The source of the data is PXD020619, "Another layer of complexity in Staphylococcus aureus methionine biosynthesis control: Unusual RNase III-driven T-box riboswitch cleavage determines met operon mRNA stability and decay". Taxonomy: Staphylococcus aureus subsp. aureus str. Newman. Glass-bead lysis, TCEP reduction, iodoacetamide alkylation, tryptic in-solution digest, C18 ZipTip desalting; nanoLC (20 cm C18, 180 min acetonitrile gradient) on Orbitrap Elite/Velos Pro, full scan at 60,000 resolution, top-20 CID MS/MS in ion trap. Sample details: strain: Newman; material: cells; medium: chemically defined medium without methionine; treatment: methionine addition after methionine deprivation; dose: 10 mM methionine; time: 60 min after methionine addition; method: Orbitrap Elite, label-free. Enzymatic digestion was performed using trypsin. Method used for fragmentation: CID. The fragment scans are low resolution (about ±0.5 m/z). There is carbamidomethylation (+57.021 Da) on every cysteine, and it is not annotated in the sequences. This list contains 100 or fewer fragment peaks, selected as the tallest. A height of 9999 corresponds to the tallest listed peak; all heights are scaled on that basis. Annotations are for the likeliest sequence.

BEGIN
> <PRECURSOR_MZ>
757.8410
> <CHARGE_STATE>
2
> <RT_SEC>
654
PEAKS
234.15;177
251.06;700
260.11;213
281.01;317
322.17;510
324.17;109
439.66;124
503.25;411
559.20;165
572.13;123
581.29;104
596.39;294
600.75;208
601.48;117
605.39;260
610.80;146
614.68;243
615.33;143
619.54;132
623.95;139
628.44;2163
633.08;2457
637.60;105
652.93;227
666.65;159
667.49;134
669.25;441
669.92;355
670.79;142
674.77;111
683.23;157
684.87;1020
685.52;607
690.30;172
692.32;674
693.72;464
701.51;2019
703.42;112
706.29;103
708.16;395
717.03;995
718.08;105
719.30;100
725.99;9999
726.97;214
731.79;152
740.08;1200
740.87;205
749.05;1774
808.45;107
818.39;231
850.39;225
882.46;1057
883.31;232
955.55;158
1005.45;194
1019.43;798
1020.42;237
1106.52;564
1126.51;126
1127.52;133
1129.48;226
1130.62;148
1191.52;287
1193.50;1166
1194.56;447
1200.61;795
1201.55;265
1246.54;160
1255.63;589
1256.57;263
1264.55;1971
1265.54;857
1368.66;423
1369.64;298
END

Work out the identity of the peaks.
260.11 y2 +LK
882.46 y7
1019.43 y8 +H
1106.52 y9 +S
1193.50 y10 +S
1264.55 y11 +A
701.51 y12^2+ +H
251.06 b2 +IH
322.17 b3 +A
850.39 b8
1255.63 b11 +M[Oxidation]EE
628.44 b11^2+
1368.66 b12 +L
684.87 b12^2+
605.39 a6
633.08 y11^2+ or b6
749.05 precursor-H2O^2+
883.31 y7 M+1
1020.42 y8 M+1
1194.56 y10 M+1
1256.57 b11 M+1
1265.54 y11 M+1
1369.64 b12 M+1

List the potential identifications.
- IHASSHGCM[Oxidation]EELK (99%)

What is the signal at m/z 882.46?
For m/z 882.46, the assignment is y7: the last 7 residues (GCMEELK), charge 1+.

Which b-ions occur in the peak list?
b2, b3, b8, b11 and b12.